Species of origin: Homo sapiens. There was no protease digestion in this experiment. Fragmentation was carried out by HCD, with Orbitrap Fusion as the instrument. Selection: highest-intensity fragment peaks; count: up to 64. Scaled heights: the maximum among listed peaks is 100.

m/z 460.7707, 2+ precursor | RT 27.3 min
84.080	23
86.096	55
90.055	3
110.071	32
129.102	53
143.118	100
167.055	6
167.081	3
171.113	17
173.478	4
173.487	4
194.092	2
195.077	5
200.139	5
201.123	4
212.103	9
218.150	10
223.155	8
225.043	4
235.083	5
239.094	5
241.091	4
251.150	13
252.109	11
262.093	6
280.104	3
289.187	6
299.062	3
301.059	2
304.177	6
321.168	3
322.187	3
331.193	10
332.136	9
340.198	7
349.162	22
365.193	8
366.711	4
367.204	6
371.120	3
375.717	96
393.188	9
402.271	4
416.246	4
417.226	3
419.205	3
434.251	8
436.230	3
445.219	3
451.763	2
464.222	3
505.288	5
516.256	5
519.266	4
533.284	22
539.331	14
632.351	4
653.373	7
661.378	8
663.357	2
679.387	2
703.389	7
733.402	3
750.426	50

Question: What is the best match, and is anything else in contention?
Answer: GLPNHLAKA
Match probability: 99%
Also possible: none

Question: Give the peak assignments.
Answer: {"90.055": "y1+", "218.150": "y2+", "289.187": "y3+", "402.271": "y4+", "539.331": "y5+", "653.373": "y6+", "750.426": "y7+", "375.717": "y7++", "171.113": "b2+", "519.266": "b5+", "632.351": "b6+", "703.389": "b7+", "416.246": "b8++", "200.139": "y2-H2O+", "201.123": "y2-NH3+", "733.402": "y7-NH3+", "367.204": "y7-NH3++", "143.118": "a2+", "451.763": "p-H2O++", "212.103": "int. PN", "223.155": "int. HL-CO", "251.150": "int. HL", "252.109": "int. NH", "322.187": "int. HLA", "349.162": "int. PNH", "365.193": "int. NHL", "436.230": "int. NHLA", "533.284": "int. PNHLA", "661.378": "int. PNHLAK", "84.080": "immonium K-NH3", "86.096": "immonium L/I", "110.071": "immonium H"}

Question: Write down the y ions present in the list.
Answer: y1, y2, y3, y4, y5, y6 and y7.